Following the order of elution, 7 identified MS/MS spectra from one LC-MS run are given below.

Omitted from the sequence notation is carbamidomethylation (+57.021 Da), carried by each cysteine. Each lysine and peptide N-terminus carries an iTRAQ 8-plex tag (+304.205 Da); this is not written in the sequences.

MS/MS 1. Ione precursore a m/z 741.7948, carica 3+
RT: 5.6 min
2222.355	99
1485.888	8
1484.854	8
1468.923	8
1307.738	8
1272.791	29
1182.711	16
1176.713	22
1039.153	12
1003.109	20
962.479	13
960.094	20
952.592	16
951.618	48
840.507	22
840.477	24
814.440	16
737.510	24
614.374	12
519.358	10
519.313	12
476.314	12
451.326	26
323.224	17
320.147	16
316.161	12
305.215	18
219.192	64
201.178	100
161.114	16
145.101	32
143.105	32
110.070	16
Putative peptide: KVDKPEYK
Reliability: fairly confident, 95%
Lower-ranked matches: nothing close
Peak assignments: intact tag = 305.215; y1 = 451.326; b3++ = 476.314; y2 = 614.374; b1 = 737.510; y4 = 840.477; b3 = 951.618; y5 = 1272.791

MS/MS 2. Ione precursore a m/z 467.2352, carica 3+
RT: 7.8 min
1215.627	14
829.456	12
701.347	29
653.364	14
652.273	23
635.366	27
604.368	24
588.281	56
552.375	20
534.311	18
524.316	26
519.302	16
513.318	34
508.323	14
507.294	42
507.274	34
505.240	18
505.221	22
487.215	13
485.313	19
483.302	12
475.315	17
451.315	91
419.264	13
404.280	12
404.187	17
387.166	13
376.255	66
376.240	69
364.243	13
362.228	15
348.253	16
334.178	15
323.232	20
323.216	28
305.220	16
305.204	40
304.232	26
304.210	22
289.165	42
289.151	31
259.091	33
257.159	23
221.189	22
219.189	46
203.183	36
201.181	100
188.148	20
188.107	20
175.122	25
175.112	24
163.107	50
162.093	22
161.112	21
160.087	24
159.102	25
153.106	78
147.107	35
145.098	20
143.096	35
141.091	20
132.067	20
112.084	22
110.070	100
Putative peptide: AMQLM(+15.99)TDNR
Reliability: fairly confident, 90%
Lower-ranked matches: nothing close
Peak assignments: y1 = 175.122; y2 = 289.165; a1 = 348.253; b1 = 376.255; y3-NH3 = 387.166; y3 = 404.187; y4 = 505.240; b2 = 507.294; y5-CH4SO = 588.281; b3 = 635.366; y5 = 652.273

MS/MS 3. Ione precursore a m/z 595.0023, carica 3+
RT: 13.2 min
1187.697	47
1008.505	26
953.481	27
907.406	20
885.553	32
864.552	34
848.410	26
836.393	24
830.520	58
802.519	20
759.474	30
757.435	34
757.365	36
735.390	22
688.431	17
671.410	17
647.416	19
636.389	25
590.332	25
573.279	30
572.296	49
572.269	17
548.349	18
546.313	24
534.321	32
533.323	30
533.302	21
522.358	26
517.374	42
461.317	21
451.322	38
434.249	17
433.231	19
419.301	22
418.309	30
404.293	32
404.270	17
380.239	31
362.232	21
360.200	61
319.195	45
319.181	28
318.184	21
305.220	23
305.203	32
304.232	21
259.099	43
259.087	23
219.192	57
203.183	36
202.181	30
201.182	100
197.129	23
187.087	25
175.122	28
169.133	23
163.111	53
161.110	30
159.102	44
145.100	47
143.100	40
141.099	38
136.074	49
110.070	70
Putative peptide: RGVAAAPVTNFYGR
Reliability: fairly confident, 90%
Lower-ranked matches: nothing close
Peak assignments: imm(Y) = 136.074; y1 = 175.122; b5++ = 380.239; b1 = 461.317; b4-NH3 = 671.410; b4 = 688.431; y6 = 757.365; b5 = 759.474; a6 = 802.519; b6 = 830.520; y8 = 953.481

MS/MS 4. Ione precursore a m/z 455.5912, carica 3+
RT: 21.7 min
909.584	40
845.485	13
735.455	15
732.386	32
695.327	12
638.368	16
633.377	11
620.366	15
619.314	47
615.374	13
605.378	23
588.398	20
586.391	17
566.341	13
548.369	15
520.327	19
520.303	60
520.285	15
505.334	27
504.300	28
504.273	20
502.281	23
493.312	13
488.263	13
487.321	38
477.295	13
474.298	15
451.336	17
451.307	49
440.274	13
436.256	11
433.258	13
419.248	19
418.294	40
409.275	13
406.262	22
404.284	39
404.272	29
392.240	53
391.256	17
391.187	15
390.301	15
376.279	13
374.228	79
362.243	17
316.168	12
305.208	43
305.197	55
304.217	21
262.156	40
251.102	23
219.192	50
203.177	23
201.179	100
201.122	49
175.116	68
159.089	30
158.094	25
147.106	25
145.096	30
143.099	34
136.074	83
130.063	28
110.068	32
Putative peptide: SQILDLESR
Reliability: confident, 99%
Lower-ranked matches: nothing close
Peak assignments: y1-NH3 = 158.094; y1 = 175.116; y2 = 262.156; y3 = 391.187; b1 = 392.240; b2-H2O = 502.281; y4 = 504.273; b2 = 520.303; a3 = 605.378; b3-H2O = 615.374; y5 = 619.314; b3 = 633.377; y6 = 732.386; y7 = 845.485

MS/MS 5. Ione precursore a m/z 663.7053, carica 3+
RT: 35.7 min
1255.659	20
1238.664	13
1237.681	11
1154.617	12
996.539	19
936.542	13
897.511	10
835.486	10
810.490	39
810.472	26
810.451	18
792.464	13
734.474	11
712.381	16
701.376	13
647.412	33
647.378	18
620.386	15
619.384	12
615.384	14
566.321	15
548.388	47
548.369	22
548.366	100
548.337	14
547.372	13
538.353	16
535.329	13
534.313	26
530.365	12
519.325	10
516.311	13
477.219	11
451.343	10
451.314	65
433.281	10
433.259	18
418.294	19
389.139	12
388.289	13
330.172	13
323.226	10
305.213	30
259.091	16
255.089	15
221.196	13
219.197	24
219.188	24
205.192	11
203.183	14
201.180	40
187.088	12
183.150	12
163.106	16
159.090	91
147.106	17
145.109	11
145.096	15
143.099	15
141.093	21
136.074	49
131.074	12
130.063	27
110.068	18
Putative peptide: QTLYWSATWPK
Reliability: confident, 99%
Lower-ranked matches: nothing close
Peak assignments: imm(Y) = 136.074; imm(W) = 159.090; intact tag = 305.213; y1 = 451.314; b2-H2O = 516.311; b2 = 534.313; y2 = 548.369; b3 = 647.412; b4-H2O = 792.464; b4 = 810.472; y4 = 835.486; b5 = 996.539; b7 = 1154.617; b8 = 1255.659

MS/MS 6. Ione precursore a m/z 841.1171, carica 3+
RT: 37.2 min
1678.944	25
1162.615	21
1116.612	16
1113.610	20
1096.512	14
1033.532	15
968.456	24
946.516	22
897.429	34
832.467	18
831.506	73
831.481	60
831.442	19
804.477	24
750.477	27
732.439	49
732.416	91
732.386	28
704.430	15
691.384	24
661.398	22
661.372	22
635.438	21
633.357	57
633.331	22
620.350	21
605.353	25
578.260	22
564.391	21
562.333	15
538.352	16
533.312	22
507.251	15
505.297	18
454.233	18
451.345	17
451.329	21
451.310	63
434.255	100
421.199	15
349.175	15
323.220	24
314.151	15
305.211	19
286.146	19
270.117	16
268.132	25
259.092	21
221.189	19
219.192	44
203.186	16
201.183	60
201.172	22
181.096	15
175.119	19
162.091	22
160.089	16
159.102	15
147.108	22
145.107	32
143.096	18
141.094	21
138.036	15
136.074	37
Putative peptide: EAGAVVPTSYESFEDAIK
Reliability: confident, 99%
Lower-ranked matches: nothing close
Peak assignments: imm(Y) = 136.074; intact tag = 305.211; b1 = 434.255; y1 = 451.310; b2 = 505.297; a4 = 605.353; b4 = 633.357; y3 = 635.438; b5 = 732.416; y4 = 750.477; b6 = 831.481; y7 = 1113.610; b9 = 1116.612

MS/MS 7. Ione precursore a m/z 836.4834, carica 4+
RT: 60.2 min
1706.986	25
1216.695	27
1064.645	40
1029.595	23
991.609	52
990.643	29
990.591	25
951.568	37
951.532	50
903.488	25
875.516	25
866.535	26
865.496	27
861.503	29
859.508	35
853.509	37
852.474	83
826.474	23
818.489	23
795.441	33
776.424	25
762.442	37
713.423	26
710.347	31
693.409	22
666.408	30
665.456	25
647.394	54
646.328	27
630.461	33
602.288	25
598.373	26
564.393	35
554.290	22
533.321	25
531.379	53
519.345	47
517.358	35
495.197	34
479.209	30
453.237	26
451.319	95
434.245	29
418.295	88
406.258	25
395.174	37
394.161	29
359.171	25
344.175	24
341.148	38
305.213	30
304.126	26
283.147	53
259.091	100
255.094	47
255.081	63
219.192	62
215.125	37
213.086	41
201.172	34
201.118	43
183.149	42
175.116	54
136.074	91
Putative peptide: TLFEGVIAGGTAGVVVETALYPIDTIK
Reliability: fairly confident, 90%
Lower-ranked matches: nothing close
Peak assignments: imm(Y) = 136.074; intact tag = 305.213; b1 = 406.258; y1 = 451.319; b2 = 519.345; y2 = 564.393; y3 = 665.456; b3 = 666.408; b4 = 795.441; b5 = 852.474; b6 = 951.532; b7 = 1064.645

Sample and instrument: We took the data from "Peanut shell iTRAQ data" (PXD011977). The sample was taken from Arachis hypogaea. Experimental condition: run type: fraction series; material: shell; extract: high-pH reversed-phase peptide fraction; itraq channels: mixed treatment conditions. Proteins were proteolysed with trypsin. Instrument used: TripleTOF 5600.